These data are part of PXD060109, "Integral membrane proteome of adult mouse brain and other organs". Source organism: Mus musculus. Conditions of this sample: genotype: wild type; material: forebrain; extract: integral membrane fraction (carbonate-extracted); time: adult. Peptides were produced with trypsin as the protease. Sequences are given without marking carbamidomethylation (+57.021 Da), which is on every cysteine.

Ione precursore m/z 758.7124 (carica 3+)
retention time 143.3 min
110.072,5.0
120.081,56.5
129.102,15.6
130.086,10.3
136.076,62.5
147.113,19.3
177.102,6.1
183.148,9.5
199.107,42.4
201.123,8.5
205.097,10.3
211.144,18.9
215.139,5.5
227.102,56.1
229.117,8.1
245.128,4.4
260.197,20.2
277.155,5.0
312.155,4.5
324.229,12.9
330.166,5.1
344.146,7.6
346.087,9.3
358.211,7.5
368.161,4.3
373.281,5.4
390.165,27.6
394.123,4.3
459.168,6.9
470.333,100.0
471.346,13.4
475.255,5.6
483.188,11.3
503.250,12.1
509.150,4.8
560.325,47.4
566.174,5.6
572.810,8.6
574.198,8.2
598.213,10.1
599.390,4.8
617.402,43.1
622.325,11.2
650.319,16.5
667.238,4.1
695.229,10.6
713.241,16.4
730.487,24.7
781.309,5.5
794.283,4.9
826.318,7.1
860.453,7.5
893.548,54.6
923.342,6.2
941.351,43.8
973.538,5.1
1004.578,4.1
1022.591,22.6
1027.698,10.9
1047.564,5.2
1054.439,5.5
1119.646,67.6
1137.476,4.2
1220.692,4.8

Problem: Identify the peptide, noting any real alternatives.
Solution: FGYDDDLDLTPEYLFPLLK, high

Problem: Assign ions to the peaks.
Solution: y1 +K at 147.113, y2 +L at 260.197, y3 +L at 373.281, y4 +P at 470.333, y5 +F at 617.402, y6 +L at 730.487, y7 +Y at 893.548, y8 +E at 1022.591, y9 +P at 1119.646, y9^2+ at 560.325, y10 +T at 1220.692, b2 +FG at 205.097, b3 +Y at 368.161, b4 +D at 483.188, b5 +D at 598.213, b6 +D at 713.241, b7 +L at 826.318, b8 +D at 941.351, b9 +L at 1054.439, y1-18 at 129.102, y1-17 at 130.086, y8-18 at 1004.578, b6-18 at 695.229, b8-18 at 923.342, b10-18 at 1137.476, a2 at 177.102, PL-28 internal at 183.148, TP internal at 199.107, DL-28 internal at 201.123, PL internal at 211.144, LT internal at 215.139, PE internal at 227.102, DL internal at 229.117, FP internal at 245.128, YL internal at 277.155, DLT-18 internal at 312.155, PLL internal at 324.229, DLT internal at 330.166, DDL internal at 344.146, DDD internal at 346.087, LFP internal at 358.211, PEY internal at 390.165, YDD internal at 394.123, PEYL internal at 503.250, YDDD internal at 509.150, PEYLF internal at 650.319, imm. F at 120.081, imm. Y at 136.076